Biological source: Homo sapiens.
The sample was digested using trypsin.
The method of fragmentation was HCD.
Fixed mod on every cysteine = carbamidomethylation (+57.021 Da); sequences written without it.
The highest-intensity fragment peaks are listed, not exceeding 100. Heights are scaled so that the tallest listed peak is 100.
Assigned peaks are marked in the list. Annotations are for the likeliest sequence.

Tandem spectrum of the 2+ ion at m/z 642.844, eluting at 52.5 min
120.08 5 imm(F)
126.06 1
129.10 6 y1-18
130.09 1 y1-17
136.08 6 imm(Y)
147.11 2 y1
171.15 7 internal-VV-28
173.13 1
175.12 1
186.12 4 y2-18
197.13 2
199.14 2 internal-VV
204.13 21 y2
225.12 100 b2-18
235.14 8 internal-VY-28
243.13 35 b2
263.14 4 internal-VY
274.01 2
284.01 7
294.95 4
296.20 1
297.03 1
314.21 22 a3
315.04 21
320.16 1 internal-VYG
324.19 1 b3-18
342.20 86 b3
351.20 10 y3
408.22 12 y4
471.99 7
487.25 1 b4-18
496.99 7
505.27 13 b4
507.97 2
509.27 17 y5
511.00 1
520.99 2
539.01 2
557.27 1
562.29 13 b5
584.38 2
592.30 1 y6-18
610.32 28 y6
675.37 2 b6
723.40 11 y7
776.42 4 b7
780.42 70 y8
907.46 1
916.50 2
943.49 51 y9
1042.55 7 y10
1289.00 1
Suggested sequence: (ac)-TVVYGITTGFGK (0.99)
Formula: C60H93N13O18
Monoisotopic mass: 1283.6762 Da
Share of listed intensity explained: 89%
Species: Homo sapiens
Measured neutral mass: 1283.673 Da
Order not fixed by the main ion series: T1-V2